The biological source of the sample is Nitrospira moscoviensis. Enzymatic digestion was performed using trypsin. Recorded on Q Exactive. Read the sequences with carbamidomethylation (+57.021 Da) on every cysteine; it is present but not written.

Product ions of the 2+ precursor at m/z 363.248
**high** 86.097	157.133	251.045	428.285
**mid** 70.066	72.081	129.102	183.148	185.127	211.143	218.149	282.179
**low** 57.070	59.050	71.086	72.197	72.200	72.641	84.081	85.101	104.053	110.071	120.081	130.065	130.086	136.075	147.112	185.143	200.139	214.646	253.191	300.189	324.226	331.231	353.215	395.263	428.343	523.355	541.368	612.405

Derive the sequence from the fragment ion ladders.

The 2+ precursor ion, m/z 363.248, has neutral mass 724.481 Da.

In the y series, reading runs from the C-terminus and begins at water plus a proton (19.018):
y1 147.112: +128.094 = K
y2 218.149: +71.037 = A
y3 331.231: +113.082 = L/I
y4 428.285: +97.054 = P
y5 541.368: +113.083 = L/I
y6 612.405: +71.037 = A
MH+ - last y ion: 113.08 = L/I

b series, N-terminal residue first, counted from a proton (1.007):
b2 185.127: +184.120 = a gap (could be A + L/I, in either order)
b4 395.263: +210.136 = a gap (could be L/I + P, in either order)
From the last b ion up to MH+ less water: 312.22 = a mass that would fit R + R

The peptide in the match is LALPLAK, at 724.485 Da by calculation. The mass differences alone cannot distinguish L from I.

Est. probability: 0.99
Fragment matches:
m/z 70.07: Imm-P
m/z 84.08: Imm-K-NH3
m/z 86.10: Imm-L/I
m/z 129.10: y1-H2O
m/z 130.09: y1-NH3
m/z 147.11: y1
m/z 157.13: a2
m/z 183.15: internal-LP-CO
m/z 185.13: b2
m/z 200.14: y2-H2O
m/z 211.14: internal-LP
m/z 214.65: y4++
m/z 218.15: y2
m/z 282.18: internal-ALP
m/z 324.23: internal-LPL
m/z 331.23: y3
m/z 395.26: b4
m/z 428.29: y4
m/z 541.37: y5
m/z 612.41: y6